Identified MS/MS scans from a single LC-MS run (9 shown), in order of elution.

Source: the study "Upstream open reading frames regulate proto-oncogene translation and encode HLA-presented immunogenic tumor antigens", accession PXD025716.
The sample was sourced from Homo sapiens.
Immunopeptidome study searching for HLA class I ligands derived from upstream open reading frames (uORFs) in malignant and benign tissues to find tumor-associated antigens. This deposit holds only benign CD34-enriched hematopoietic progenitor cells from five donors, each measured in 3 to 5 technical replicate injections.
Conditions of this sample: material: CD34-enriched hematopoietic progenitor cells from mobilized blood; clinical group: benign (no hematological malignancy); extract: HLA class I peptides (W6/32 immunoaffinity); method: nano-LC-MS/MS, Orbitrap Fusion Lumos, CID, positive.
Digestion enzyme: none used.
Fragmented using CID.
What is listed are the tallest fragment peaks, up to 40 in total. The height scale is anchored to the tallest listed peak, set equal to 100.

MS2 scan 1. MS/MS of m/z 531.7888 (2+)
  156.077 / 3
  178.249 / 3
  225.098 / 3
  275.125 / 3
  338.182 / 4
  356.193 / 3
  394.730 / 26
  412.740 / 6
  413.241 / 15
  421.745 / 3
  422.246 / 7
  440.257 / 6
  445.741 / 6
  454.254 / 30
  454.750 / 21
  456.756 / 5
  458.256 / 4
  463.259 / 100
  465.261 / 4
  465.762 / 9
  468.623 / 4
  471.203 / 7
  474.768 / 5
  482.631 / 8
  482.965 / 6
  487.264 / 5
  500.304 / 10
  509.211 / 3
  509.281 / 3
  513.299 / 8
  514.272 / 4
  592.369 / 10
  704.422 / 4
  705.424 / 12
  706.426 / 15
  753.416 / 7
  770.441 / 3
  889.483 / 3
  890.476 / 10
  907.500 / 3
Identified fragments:
156.077  y1+
770.441  b7+
907.500  b8+
454.254  b8++
275.125  y2-H2O+
753.416  b7-NH3+
889.483  b8-H2O+
890.476  b8-NH3+
445.741  b8-NH3++
Matches:
- RRFGGPVHH 90%
PTMs: none
Calculated monoisotopic mass: 1061.5631 Da
Matched intensity: 18%
Organism: Homo sapiens
Order not fixed by the main ion series: R1-V7

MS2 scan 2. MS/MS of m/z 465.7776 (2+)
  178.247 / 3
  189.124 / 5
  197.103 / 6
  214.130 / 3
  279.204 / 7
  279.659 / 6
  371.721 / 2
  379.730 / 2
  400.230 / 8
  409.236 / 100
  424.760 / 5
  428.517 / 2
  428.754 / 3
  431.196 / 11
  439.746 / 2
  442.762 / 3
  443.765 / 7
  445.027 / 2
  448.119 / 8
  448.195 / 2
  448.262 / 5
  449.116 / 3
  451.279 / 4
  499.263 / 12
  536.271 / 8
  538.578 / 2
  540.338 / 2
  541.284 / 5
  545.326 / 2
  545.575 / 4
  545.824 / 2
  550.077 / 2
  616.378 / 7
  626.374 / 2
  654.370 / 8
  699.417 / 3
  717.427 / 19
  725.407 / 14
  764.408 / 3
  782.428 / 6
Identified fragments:
189.124  y2+
616.378  y6+
717.427  y7+
214.130  b2+
279.659  b5++
371.721  b7++
400.230  b8++
699.417  y7-H2O+
428.754  y8-NH3++
197.103  b2-NH3+
541.284  b5-NH3+
654.370  b6-NH3+
725.407  b7-NH3+
782.428  b8-NH3+
Matches:
- GRTSRIAGL 99%
PTMs: none
Calculated monoisotopic mass: 929.5407 Da
Matched intensity: 31%
Organism: Homo sapiens
Order not fixed by the main ion series: G1-R2, S4-R5, I6-A7

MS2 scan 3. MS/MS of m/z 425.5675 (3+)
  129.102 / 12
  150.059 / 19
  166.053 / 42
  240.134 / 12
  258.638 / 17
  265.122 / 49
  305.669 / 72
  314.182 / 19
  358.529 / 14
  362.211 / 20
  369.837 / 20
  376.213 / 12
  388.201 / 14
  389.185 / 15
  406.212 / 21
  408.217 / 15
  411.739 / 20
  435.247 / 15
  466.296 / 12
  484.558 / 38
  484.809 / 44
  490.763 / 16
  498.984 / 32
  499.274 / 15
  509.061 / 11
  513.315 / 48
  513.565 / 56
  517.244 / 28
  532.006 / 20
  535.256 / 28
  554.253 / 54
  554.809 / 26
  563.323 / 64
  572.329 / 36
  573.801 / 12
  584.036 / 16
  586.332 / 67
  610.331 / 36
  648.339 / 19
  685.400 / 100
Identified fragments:
150.059  y1+
406.212  y3+
535.256  y4+
648.339  y5+
573.801  y9++
314.182  b5++
435.247  b7++
499.274  b8++
563.323  b9++
388.201  y3-H2O+
389.185  y3-NH3+
517.244  y4-H2O+
610.331  b5-NH3+
305.669  b5-NH3++
362.211  b6-NH3++
490.763  b8-NH3++
554.809  b9-NH3++
Matches:
- KRVQDLEQKM 99%
PTMs: none
Calculated monoisotopic mass: 1273.6813 Da
Matched intensity: 37%
Organism: Homo sapiens
Order not fixed by the main ion series: R2-D5

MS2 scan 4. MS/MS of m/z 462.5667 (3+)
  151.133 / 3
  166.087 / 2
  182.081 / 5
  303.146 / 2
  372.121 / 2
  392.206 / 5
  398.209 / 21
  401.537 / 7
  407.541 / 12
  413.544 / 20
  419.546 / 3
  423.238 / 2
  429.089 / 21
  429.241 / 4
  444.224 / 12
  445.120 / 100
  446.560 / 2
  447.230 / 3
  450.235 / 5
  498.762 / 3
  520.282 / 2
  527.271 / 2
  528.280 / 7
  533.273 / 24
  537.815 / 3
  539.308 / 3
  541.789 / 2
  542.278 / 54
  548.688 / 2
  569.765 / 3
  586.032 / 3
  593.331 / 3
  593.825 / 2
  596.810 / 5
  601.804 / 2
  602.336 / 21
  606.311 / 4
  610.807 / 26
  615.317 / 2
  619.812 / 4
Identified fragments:
166.087  y1+
303.146  y2+
450.235  b8++
498.762  b9++
542.278  b10++
610.807  b11++
533.273  b10-H2O++
601.804  b11-H2O++
Matches:
- GRQRNGVMPSHF 90%
PTMs: none
Calculated monoisotopic mass: 1384.6782 Da
Matched intensity: 29%
Organism: Homo sapiens
Order not fixed by the main ion series: G1-M8

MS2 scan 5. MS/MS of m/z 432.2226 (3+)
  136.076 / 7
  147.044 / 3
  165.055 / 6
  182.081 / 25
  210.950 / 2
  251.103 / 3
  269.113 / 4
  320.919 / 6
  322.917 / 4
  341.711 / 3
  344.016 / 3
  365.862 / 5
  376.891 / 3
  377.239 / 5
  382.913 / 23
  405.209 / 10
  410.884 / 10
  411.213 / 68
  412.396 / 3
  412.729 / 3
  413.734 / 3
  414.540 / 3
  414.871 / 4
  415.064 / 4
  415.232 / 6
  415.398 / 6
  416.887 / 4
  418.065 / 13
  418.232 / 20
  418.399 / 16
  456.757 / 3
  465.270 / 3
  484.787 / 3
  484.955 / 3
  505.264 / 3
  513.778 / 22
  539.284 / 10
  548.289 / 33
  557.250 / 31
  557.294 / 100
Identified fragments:
182.081  y1+
269.113  y2+
341.711  b5++
456.757  b7++
513.778  b8++
557.294  b9++
251.103  y2-H2O+
505.264  b8-NH3++
548.289  b9-H2O++
136.076  immonium Y
Matches:
- KRFHITENSY 90%
PTMs: none
Calculated monoisotopic mass: 1293.6466 Da
Matched intensity: 42%
Organism: Homo sapiens
Order not fixed by the main ion series: K1-I5, T6-E7

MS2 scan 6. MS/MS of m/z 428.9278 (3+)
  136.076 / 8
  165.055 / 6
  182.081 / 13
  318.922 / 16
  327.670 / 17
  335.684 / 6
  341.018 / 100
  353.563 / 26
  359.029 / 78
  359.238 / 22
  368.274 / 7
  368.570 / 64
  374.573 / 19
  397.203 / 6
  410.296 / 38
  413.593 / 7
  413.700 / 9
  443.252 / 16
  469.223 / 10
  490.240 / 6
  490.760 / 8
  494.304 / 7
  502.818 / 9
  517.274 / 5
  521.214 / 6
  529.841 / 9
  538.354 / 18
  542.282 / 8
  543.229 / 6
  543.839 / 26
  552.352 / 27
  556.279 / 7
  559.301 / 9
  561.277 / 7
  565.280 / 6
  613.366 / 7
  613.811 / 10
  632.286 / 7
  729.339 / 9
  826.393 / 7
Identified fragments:
182.081  y1+
502.818  b7++
552.352  b8++
443.252  b3-NH3+
494.304  b7-NH3++
543.839  b8-NH3++
136.076  immonium Y
Matches:
- RRFRKFLVY 90%
PTMs: none
Calculated monoisotopic mass: 1283.7615 Da
Matched intensity: 16%
Organism: Homo sapiens
Order not fixed by the main ion series: R1-L7
Further peaks fit a co-eluting peptide: RRFPPYYMR [z=3] - y3+ 469.223, y4+ 632.286, y5+ 729.339, y6+ 826.393

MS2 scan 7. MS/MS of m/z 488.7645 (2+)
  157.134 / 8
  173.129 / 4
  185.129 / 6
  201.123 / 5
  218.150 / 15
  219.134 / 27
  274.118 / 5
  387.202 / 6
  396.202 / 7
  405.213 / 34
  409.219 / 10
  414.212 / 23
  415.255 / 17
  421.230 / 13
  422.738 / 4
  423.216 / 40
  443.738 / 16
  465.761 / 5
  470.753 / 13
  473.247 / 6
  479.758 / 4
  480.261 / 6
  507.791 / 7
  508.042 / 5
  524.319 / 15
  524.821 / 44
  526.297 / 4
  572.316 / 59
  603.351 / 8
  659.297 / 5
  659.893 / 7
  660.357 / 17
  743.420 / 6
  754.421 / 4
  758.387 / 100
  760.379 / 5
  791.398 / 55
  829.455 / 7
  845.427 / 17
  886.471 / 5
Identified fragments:
219.134  y2+
405.213  y3+
473.247  b5+
572.316  b6+
758.387  b7+
845.427  b8+
423.216  b8++
201.123  y2-H2O+
387.202  y3-H2O+
414.212  b8-H2O++
479.758  p-H2O++
274.118  WS internal
Matches:
- GRSATVWSL 99%
PTMs: none
Calculated monoisotopic mass: 975.5138 Da
Matched intensity: 51%
Organism: Homo sapiens
Order not fixed by the main ion series: G1-T5

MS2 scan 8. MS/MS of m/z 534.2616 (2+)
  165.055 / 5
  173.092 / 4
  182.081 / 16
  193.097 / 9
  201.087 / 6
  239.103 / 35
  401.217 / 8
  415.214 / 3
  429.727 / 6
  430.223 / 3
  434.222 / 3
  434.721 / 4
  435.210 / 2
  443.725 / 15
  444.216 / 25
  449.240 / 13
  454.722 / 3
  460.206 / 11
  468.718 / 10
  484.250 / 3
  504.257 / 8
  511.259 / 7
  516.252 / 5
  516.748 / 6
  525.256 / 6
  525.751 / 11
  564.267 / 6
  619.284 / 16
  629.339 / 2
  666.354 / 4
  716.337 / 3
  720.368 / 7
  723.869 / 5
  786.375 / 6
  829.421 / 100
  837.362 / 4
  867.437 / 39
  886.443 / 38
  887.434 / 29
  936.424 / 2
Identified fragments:
182.081  y1+
239.103  y2+
449.240  y4+
564.267  y5+
720.368  y6+
867.437  y7+
434.222  y7++
201.087  b2+
504.257  b4+
619.284  b5+
716.337  b6+
829.421  b7+
415.214  b7++
886.443  b8+
443.725  b8++
434.721  b8-H2O++
435.210  b8-NH3++
173.092  a2+
525.256  p-H2O++
525.751  p-NH3++
Matches:
- AEFRDPLGY 99%
PTMs: none
Calculated monoisotopic mass: 1066.5084 Da
Matched intensity: 68%
Organism: Homo sapiens
Order not fixed by the main ion series: A1-E2

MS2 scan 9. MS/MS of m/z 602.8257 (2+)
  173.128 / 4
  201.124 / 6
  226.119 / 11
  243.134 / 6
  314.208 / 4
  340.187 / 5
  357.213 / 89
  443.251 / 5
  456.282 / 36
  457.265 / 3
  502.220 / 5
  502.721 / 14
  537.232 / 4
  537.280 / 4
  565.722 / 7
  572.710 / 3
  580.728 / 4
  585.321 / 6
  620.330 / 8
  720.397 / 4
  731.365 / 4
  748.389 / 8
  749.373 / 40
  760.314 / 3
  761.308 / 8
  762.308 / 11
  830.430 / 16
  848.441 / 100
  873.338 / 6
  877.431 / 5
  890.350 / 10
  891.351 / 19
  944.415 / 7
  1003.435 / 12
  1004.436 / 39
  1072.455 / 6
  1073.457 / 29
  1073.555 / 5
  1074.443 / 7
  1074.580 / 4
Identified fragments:
357.213  y3+
456.282  y4+
585.321  y5+
748.389  y6+
877.431  y7+
457.265  b4+
620.330  b5+
749.373  b6+
848.441  b7+
1073.555  b9+
243.134  y2-NH3+
340.187  y3-NH3+
731.365  b6-H2O+
830.430  b7-H2O+
226.119  PQ internal
Matches:
- TLIEYEVPQL 99%
PTMs: none
Calculated monoisotopic mass: 1203.6387 Da
Matched intensity: 60%
Organism: Homo sapiens
Order not fixed by the main ion series: T1-I3, P8-Q9